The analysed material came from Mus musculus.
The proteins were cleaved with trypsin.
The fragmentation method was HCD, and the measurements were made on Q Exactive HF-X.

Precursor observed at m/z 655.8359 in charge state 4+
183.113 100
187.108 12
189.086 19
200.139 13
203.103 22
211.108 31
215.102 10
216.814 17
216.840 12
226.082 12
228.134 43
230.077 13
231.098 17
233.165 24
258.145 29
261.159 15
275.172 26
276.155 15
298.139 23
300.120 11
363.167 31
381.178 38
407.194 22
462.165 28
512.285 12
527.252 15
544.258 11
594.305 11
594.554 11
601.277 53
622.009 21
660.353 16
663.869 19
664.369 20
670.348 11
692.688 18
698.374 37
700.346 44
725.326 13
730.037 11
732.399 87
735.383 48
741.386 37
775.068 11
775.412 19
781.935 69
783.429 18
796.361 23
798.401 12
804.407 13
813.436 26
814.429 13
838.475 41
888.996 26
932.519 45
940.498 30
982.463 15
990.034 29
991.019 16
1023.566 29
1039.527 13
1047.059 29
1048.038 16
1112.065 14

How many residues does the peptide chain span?
Number of residues: 23.

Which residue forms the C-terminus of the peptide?
That is lysine (K).

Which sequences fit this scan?
* [Gln->pyro-Glu]-QVSTENDSTLVHRFPLLVGHMEK - 99%

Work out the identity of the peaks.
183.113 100 a2
187.108 12 internal VS
189.086 19 internal ST
200.139 13 unassigned
203.103 22 internal TE-CO
211.108 31 b2
215.102 10 unassigned
216.814 17 unassigned
216.840 12 unassigned
226.082 12 unassigned
228.134 43 unassigned
230.077 13 internal ND
231.098 17 internal TE
233.165 24 unassigned
258.145 29 y2-H2O
261.159 15 unassigned
275.172 26 unassigned
276.155 15 y2
298.139 23 b3
300.120 11 unassigned
363.167 31 unassigned
381.178 38 b4-H2O
407.194 22 y3
462.165 28 unassigned
512.285 12 y9^2
527.252 15 unassigned
544.258 11 y4
594.305 11 unassigned
594.554 11 unassigned
601.277 53 y5
622.009 21 y16^3
660.353 16 y17^3
663.869 19 y11^2
664.369 20 y11^2+i
670.348 11 unassigned
692.688 18 unassigned
698.374 37 y18^3
700.346 44 y6
725.326 13 unassigned
730.037 11 unassigned
732.399 87 y12^2
735.383 48 unassigned
741.386 37 y19^3
775.068 11 y20^3
775.412 19 unassigned
781.935 69 y13^2
783.429 18 unassigned
796.361 23 unassigned
798.401 12 unassigned
804.407 13 unassigned
813.436 26 y7
814.429 13 unassigned
838.475 41 y14^2
888.996 26 y15^2
932.519 45 y16^2
940.498 30 unassigned
982.463 15 unassigned
990.034 29 y17^2
991.019 16 unassigned
1023.566 29 y9
1039.527 13 unassigned
1047.059 29 y18^2
1048.038 16 unassigned
1112.065 14 unassigned

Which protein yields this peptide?
E3 ubiquitin-protein ligase MYCBP2 (Mycbp2, Q7TPH6), residues 1619 to 1641.